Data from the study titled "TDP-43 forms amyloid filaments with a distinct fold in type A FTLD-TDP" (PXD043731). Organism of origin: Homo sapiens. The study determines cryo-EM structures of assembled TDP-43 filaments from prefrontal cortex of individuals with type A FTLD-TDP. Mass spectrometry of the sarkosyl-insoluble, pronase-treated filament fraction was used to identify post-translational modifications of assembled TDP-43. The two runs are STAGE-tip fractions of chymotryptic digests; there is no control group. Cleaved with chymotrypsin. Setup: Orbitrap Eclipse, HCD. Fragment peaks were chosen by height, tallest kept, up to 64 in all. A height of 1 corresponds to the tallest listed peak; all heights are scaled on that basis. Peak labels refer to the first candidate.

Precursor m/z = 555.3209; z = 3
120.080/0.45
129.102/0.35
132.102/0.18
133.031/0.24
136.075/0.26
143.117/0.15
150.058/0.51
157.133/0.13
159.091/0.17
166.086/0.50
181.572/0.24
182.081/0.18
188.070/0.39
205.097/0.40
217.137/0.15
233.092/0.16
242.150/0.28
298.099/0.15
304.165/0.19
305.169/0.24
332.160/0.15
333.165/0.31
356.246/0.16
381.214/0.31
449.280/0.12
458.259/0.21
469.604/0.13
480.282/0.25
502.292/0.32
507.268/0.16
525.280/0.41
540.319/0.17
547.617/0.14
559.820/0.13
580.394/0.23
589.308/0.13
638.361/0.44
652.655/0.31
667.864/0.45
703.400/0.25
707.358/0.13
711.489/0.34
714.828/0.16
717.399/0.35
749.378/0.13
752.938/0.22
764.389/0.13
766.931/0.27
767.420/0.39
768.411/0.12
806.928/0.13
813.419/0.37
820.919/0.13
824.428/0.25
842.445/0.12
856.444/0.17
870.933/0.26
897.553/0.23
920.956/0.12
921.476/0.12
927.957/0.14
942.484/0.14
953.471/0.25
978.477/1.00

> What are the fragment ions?
y1 +L	132.102
y6	711.489
y6^2+	356.246
y8 +GE	897.553
y8^2+	449.280
b5	525.280
b6 +L	638.361
b8 +EG	824.428
b9 +E	953.471
b12^2+ +PRK	667.864
b13^2+ +V	717.399
b14^2+ +V	766.931
b5-H2O	507.268
internal PRKVV	580.394

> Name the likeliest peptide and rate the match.
[-17.0265]-QRAVSLEGEPRKVVL - firm

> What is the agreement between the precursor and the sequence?
With a calculated m/z of 555.3212, the error comes to -0.5 ppm.

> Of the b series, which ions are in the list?
b5, b6, b8, b9, b12, b13 and b14.